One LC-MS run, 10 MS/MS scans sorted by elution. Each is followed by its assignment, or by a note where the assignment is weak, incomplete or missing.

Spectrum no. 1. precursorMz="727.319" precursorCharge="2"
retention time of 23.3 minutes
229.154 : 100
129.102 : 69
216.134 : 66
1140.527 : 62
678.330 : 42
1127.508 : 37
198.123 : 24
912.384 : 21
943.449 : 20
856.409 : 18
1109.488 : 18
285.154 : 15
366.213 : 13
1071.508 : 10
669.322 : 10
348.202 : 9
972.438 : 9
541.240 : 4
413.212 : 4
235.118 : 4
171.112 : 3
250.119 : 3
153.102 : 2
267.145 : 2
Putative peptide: SKS[Phospho]QSSGSSATHPI
Estimated confidence: 75%
Other candidates: S[Phospho]KSQSSGSSATHPI (prob. 10%)
The peaks do not settle the modification site.
Protein's organism: Homo sapiens | Neutral mass: 1452.623 Da
Peak assignments for the first candidate: y2 229.15 | y3 366.21 | y9 856.41 | y10 943.45 | y11 1071.51 | b2 216.13 | y3-H2O 348.20 | y12-H3PO4 1140.53 | b2-H2O 198.12 | b3-H3PO4 285.15 | b4-H3PO4 413.21 | b12-H3PO4 1127.51 | precursor-H3PO4++ 678.33 | int HP 235.12

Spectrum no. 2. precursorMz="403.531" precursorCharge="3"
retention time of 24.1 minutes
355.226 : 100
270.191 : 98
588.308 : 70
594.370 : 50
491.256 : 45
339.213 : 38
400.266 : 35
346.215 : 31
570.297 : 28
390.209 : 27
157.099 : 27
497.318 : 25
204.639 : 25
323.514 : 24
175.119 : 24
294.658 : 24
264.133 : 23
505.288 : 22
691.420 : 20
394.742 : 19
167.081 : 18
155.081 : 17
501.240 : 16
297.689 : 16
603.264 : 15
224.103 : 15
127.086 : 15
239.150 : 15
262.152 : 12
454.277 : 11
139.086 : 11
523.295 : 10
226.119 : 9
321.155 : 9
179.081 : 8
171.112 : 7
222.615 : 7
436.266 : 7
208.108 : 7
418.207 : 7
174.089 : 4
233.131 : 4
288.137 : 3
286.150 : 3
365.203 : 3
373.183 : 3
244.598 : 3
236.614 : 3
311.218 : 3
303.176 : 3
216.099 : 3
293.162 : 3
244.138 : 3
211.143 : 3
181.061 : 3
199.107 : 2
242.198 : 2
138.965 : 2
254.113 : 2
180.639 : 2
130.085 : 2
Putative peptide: RLS[Phospho]PSPTSQR
Estimated confidence: 75%
Other candidates: RLSPS[Phospho]PTSQR (prob. 25%)
The peaks do not settle the modification site.
Protein's organism: Homo sapiens | Neutral mass: 1207.571 Da
Peak assignments for the first candidate: y1 175.12 | y2 303.18 | y3 390.21 | y4 491.26 | y5 588.31 | y5++ 294.66 | b2 270.19 | y2-NH3 286.15 | y3-NH3 373.18 | y5-H2O 570.30 | b2-NH3++ 127.09 | b3-H3PO4 339.21 | b4-H3PO4 436.27 | b5-H3PO4 523.30 | b5-H2O 603.26 | b5-H3PO4++ 262.15 | a2 242.20 | int PT-CO 171.11 | int PT 199.11 | int SQ 216.10

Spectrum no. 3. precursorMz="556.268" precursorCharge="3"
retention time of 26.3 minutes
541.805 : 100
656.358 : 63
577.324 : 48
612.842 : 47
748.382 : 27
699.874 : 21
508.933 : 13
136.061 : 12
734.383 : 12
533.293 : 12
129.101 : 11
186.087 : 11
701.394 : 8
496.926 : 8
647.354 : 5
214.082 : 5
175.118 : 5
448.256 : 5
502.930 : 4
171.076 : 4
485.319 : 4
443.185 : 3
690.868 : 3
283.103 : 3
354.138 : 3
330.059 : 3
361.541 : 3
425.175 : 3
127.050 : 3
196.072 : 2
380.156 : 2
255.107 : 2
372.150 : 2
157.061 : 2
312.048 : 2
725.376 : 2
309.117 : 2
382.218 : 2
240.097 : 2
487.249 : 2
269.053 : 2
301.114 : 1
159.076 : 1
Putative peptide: TS[Phospho]SSAAPQRPISTQR
Estimated confidence: 90%
Other candidates: T[Phospho]SSSAAPQRPISTQR (prob. 5%)
The peaks do not settle the modification site.
Mods: phosphorylation on S2 | Cleavages seen: 7 of 14 | Protein's organism: Homo sapiens | Neutral mass: 1665.782 Da
Peak assignments for the first candidate: y1 175.12 | y6 701.39 | y9++ 541.81 | y10++ 577.32 | y11++ 612.84 | y12++ 656.36 | y13++ 699.87 | b2 269.05 | y9-NH3++ 533.29 | y12-H2O++ 647.35 | y13-H2O++ 690.87 | y14-H3PO4++ 734.38 | b2-H3PO4 171.08 | int SA 159.08 | int PQR 382.22

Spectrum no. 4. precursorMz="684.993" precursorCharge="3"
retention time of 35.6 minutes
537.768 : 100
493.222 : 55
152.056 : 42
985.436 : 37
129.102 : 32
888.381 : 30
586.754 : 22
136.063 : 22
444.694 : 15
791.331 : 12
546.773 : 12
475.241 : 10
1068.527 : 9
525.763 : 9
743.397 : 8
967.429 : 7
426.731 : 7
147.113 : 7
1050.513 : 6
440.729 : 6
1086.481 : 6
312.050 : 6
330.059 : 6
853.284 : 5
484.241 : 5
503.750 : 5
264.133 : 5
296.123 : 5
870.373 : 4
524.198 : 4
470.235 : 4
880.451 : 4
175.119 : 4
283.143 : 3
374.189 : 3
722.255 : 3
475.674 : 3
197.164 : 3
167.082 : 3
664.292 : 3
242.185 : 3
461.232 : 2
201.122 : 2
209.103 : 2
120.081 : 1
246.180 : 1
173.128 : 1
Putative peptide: KLSLEGDHSTPPSAY[Phospho]GSVK
Estimated confidence: 99%
Mods: phosphorylation on Y15 | Cleavages seen: 9 of 18 | Neutral mass: 2051.957 Da
Peak assignments: y1 147.11 | y2 246.18 | y7 791.33 | y8 888.38 | y8++ 444.69 | y9 985.44 | y9++ 493.22 | y10 1086.48 | b2 242.19 | b7 743.40 | b8 880.45 | b8++ 440.73 | b9++ 484.24 | b10 1068.53 | y1-H2O 129.10 | y8-H2O 870.37 | y9-H2O 967.43 | b9-H2O++ 475.24 | b10-H2O 1050.51 | b10-H2O++ 525.76 | int LS-CO 173.13 | int LS 201.12

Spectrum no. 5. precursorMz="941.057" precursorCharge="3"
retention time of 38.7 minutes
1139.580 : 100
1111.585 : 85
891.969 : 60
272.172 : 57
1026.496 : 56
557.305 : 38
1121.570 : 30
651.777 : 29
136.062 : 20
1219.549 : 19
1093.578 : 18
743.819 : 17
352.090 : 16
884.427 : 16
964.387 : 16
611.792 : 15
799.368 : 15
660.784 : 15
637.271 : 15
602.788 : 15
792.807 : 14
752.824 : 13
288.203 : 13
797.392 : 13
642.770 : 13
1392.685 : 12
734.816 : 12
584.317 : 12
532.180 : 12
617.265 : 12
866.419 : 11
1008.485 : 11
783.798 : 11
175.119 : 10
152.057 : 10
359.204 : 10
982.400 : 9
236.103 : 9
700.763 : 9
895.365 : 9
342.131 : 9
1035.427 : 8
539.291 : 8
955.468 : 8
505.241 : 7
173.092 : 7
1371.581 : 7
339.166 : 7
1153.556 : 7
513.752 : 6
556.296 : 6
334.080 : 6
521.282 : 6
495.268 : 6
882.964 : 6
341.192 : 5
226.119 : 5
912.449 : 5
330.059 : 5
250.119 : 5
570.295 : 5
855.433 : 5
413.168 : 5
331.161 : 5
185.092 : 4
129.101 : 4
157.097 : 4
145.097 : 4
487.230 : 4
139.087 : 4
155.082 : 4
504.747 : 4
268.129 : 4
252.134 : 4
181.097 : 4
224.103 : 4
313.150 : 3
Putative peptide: ATASPRPSSGNIPSS[Phospho]PT[Phospho]ASGGGS[Phospho]PTSPR
Estimated confidence: 50%
Other candidates: ATASPRPSSGNIPS[Phospho]S[Phospho]PTASGGGS[Phospho]PTSPR (prob. 20%); ATASPRPSSGNIPS[Phospho]SPT[Phospho]ASGGGS[Phospho]PTSPR (prob. 20%)
The peaks do not settle the modification site.
Protein's organism: Homo sapiens | Neutral mass: 2820.149 Da
Peak assignments for the first candidate: y1 175.12 | y2 272.17 | y3 359.20 | y5 557.31 | y9 895.37 | y10 982.40 | b2 173.09 | b4 331.16 | b6 584.32 | b9 855.43 | b10 912.45 | b11 1026.50 | b11++ 513.75 | b12 1139.58 | b12++ 570.30 | y3-H2O 341.19 | y5-H2O 539.29 | y9-H3PO4 797.39 | y10-H3PO4 884.43 | y10-H2O 964.39 | y11-H3PO4 955.47 | y11-H2O 1035.43 | y13-H3PO4++ 617.27 | y14-H3PO4++ 700.76 | y16-H3PO4++ 792.81 | b2-H2O 155.08 | b3-H2O 226.12 | b4-H2O 313.15 | b11-H2O 1008.49 | b11-H2O++ 504.75 | b11-NH3++ 505.24 | b12-H2O 1121.57 | b15-H3PO4 1392.69 | a2 145.10 | a12 1111.59 | int SP-CO 157.10 | int SP 185.09 | int PSS[Phospho]-H2O 334.08 | int PSS[Phospho] 352.09

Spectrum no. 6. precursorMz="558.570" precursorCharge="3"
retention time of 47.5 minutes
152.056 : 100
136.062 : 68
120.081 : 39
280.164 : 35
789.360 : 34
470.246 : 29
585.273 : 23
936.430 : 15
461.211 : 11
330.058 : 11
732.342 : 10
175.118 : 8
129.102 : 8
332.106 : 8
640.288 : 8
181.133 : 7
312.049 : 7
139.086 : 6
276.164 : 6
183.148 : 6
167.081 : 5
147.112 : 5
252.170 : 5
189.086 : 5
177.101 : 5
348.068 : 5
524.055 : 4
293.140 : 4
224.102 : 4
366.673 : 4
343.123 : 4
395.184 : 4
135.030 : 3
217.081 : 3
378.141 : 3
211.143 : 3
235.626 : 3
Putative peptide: S[Phospho]PISN[Deamidated]GTFGFDGHTR
Estimated confidence: 90%
Mods: phosphorylation on S1 and deamidation on N5 | Cleavages seen: 8 of 14 | Protein's organism: Homo sapiens | Neutral mass: 1672.688 Da
Peak assignments: y1 175.12 | y2 276.16 | y4 470.25 | y4++ 235.63 | y5 585.27 | y5++ 293.14 | y6 732.34 | y6++ 366.67 | y7 789.36 | y7++ 395.18 | y8 936.43 | b3 378.14 | b2-H3PO4 167.08 | b3-H3PO4 280.16 | b7-H3PO4 640.29 | int PI-CO 183.15 | int PI 211.14 | Imm-F 120.08

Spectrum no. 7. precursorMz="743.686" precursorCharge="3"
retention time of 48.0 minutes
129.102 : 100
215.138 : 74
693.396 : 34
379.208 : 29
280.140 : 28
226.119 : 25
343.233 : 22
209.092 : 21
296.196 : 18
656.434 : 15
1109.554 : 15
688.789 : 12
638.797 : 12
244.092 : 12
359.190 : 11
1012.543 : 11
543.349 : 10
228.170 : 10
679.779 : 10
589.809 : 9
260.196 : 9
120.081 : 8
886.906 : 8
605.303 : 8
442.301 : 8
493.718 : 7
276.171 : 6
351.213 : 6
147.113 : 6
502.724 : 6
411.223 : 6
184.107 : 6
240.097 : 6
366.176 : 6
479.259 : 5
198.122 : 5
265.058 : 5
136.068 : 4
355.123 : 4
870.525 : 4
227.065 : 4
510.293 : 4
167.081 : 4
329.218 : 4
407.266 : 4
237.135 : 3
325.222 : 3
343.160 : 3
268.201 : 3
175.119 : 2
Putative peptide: AAHVPENS[Phospho]DTEQDVLTVKPV
Estimated confidence: 60%
Other candidates: AAHVPENSDT[Phospho]EQDVLTVKPV (prob. 40%)
The peaks do not settle the modification site.
Protein's organism: Homo sapiens | Neutral mass: 2228.036 Da
Peak assignments for the first candidate: y2 215.14 | y3 343.23 | y4 442.30 | y5 543.35 | y6 656.43 | y8 870.53 | b3 280.14 | b4 379.21 | b6 605.30 | y3-H2O 325.22 | b10-H3PO4++ 502.72 | b13-H3PO4++ 688.79 | a4 351.21 | int TVK 329.22 | int QDV 343.16

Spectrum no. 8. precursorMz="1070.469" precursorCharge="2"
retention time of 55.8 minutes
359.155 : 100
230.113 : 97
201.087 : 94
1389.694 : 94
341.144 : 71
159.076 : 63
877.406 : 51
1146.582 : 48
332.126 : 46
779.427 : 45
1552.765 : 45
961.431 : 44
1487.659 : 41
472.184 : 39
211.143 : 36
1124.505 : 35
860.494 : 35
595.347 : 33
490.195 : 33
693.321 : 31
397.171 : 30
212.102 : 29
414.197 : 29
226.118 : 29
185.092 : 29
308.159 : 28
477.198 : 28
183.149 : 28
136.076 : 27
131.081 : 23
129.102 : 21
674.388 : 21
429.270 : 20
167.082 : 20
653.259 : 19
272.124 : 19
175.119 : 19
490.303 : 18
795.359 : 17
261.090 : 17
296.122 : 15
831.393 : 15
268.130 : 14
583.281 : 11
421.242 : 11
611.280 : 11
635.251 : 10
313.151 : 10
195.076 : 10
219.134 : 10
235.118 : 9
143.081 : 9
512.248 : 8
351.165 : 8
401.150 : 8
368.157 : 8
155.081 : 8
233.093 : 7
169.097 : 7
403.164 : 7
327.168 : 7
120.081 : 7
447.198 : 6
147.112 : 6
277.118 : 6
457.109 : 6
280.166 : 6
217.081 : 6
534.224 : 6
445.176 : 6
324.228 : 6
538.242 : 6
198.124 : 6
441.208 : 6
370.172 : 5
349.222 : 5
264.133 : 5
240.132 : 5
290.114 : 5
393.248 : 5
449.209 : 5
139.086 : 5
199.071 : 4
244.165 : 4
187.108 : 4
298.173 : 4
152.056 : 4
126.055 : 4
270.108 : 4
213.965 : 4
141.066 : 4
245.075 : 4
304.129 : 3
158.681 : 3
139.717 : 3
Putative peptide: SAAEMYGSVTEHPSPS[Phospho]PLLS
Estimated confidence: 95%
Mods: phosphorylation on S16 | Cleavages seen: 9 of 19 | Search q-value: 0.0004 | Protein's organism: Homo sapiens | Neutral mass: 2138.923 Da
Peak assignments: y2 219.13 | y4 429.27 | y6 693.32 | y8 877.41 | b2 159.08 | b3 230.11 | b4 359.16 | b5 490.20 | b6 653.26 | y6-H3PO4 595.35 | y8-H3PO4 779.43 | y11-H3PO4 1146.58 | y14-H3PO4 1389.69 | y15-H3PO4 1552.77 | b2-H2O 141.07 | b3-H2O 212.10 | b4-H2O 341.14 | b5-H2O 472.18 | b6-H2O 635.25 | a2 131.08 | int AA 143.08 | int PS-H2O 167.08 | int SV-H2O 169.10 | int PL-CO 183.15 | int PS 185.09 | int SV 187.11 | int AE 201.09 | int PL 211.14 | int EM-CO 233.09 | int HP 235.12 | int EM 261.09 | int AAE 272.12 | int PLL 324.23 | int AEM 332.13 | int TEH 368.16 | int AAEM 403.16 | Imm-Y 136.08

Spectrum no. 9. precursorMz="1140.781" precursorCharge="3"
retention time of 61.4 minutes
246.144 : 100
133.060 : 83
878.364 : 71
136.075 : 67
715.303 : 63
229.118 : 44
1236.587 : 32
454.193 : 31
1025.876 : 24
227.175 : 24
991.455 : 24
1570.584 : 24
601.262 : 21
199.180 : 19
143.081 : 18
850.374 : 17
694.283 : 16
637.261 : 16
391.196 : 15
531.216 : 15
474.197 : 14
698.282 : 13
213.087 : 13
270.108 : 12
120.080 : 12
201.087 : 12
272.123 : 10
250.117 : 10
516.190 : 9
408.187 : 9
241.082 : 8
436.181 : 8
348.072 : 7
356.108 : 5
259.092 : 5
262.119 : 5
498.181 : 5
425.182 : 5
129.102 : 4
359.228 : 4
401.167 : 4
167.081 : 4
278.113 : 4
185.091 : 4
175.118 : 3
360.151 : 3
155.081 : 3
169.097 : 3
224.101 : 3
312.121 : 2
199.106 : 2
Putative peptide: AAEEDETQNQHDDSSSDSGT[Phospho]PSGPDFNYILN
Estimated confidence: 35%
Other candidates: AAEEDETQNQHDDSSSDS[Phospho]GTPSGPDFNYILN (prob. 20%); AAEEDETQNQHDDSSS[Phospho]DSGTPSGPDFNYILN (prob. 15%); AAEEDETQNQHDDSS[Phospho]SDSGTPSGPDFNYILN (prob. 10%); something else (prob. 20%)
The peaks do not settle the modification site.
Protein's organism: Homo sapiens | Neutral mass: 3419.321 Da
Peak assignments for the first candidate: y1 133.06 | y2 246.14 | y3 359.23 | y11 1236.59 | b2 143.08 | b3 272.12 | b4 401.17 | b5 516.19 | b14 1570.58 | y2-NH3 229.12 | b5-H2O 498.18 | int GP 155.08 | int PS-H2O 167.08 | int PS 185.09 | int IL-CO 199.18 | int AE 201.09 | int PD 213.09 | int IL 227.18 | int EE-H2O 241.08 | int NY-CO 250.12 | int EE 259.09 | int FN 262.12 | int GPD 270.11 | int NY 278.11 | int PDF 360.15 | int NYI 391.20 | int FNY 425.18 | int PSGPD 454.19 | int PDFN 474.20 | int PSGPDF 601.26 | int PDFNY 637.26 | Imm-F 120.08 | Imm-Y 136.08

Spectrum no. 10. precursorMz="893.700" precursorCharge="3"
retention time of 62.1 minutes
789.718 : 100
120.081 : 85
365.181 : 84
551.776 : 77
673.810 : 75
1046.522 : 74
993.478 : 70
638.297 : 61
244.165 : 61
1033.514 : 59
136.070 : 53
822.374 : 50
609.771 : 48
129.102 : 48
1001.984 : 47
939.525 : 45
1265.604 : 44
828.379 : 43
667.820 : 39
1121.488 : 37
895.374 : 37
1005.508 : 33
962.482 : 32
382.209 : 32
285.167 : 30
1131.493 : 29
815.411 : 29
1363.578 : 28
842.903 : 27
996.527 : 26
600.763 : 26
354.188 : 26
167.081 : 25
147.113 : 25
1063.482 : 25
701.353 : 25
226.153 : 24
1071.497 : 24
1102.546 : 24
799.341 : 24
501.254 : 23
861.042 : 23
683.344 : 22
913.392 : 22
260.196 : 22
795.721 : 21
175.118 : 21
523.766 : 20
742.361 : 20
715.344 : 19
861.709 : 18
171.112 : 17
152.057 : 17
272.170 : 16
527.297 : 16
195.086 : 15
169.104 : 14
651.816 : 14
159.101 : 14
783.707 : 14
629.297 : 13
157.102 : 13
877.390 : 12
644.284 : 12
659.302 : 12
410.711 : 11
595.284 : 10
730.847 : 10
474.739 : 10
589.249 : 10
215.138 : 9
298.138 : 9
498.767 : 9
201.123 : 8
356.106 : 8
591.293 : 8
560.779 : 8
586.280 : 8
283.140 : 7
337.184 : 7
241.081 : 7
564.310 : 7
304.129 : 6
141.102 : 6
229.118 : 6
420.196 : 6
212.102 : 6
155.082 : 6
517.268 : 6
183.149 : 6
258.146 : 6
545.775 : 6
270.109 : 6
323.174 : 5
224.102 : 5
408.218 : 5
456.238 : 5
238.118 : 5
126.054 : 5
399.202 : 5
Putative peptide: RQS[Phospho]FGGSLFAYS[Phospho]PGGAHGMLSS[Phospho]PK
Estimated confidence: 75%
Other candidates: RQS[Phospho]FGGSLFAYS[Phospho]PGGAHGMLS[Phospho]SPK (prob. 10%); RQSFGGS[Phospho]LFAYS[Phospho]PGGAHGMLSS[Phospho]PK (prob. 5%)
The peaks do not settle the modification site.
Protein's organism: Homo sapiens | Neutral mass: 2678.078 Da
Peak assignments for the first candidate: y1 147.11 | y2 244.17 | y7 799.34 | y11 1121.49 | y12++ 609.77 | b2 285.17 | b8 913.39 | b10 1131.49 | y1-H2O 129.10 | y2-H2O 226.15 | y12-H3PO4++ 560.78 | y12-H2O++ 600.76 | y13-H3PO4++ 644.28 | b3-H3PO4 354.19 | b4-H3PO4 501.25 | b8-H3PO4 815.41 | b8-H2O 895.37 | b9-H3PO4 962.48 | b10-H3PO4 1033.51 | b10-H3PO4++ 517.27 | b12-H3PO4 1363.58 | precursor-H3PO4+++ 861.04 | int PGG 212.10 | int GSL 258.15 | int PGGA 283.14 | int PGGAH 420.20 | Imm-F 120.08

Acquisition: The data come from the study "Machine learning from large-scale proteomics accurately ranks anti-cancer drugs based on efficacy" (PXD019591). The sample under study is from Homo sapiens. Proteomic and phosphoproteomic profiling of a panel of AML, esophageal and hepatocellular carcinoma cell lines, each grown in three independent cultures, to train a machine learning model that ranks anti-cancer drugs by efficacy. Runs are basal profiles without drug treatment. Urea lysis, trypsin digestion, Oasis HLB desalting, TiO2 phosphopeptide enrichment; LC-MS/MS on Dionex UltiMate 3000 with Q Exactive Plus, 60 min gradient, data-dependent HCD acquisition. The sample: material: cancer cell line. For digestion, trypsin was used. Instrument of acquisition: Q Exactive Plus.